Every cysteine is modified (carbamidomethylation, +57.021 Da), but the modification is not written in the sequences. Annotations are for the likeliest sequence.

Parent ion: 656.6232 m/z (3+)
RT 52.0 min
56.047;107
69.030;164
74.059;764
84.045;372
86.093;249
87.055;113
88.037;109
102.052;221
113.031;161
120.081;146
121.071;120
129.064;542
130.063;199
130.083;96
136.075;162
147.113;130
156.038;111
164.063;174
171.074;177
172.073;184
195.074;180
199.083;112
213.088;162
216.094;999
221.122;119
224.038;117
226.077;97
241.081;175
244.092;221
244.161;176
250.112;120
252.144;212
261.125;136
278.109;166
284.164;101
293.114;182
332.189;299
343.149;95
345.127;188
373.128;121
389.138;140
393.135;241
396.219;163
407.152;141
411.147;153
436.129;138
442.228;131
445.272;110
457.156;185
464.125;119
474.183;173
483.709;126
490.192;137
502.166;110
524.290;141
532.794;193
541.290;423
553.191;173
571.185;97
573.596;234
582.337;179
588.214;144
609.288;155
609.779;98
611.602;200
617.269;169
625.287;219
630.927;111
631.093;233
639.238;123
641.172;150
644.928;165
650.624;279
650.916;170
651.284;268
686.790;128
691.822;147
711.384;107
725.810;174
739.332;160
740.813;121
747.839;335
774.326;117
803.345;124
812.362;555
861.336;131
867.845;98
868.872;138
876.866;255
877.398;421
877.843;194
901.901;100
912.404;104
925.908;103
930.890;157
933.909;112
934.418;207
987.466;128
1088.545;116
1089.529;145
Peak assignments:
147.113 → y1
74.059 → y1^2
332.189 → y4
445.272 → y5
582.337 → y6
711.384 → y7
987.466 → y9
1088.545 → y10
609.288 → y11^2
747.839 → y13^2
812.362 → y14^2
876.866 → y15^2
933.909 → y16^2
216.094 → b2
474.183 → b4
588.214 → b5
130.083 → y1-NH3
739.332 → y13-NH3^2
803.345 → y14-H2O^2
457.156 → b4-NH3
571.185 → b5-NH3
650.624 → p-H2O^3
407.152 → internal ENY
84.045 → imm. E-H2O
87.055 → imm. N
120.081 → imm. F
136.075 → imm. Y
934.418 → y16^2 M+1
Interpretation: TNEENYETFEEHLGGAK
Confidence: 99%
Modified residues: none
Elemental formula: C84H122N22O33
Precursor error: -3.4 ppm
Matched intensity: 36%
Backbone bonds with an ion: 13 of 16
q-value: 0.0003
Organism: Haloferax mediterranei
Measured neutral mass: 1966.848 Da
Order not shown by the fragments: F9-E10, G14-A16

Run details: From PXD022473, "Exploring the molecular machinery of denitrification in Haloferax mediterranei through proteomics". Material from Haloferax mediterranei ATCC 33500 was analysed. Protein digestion was performed with trypsin. These are CID spectra.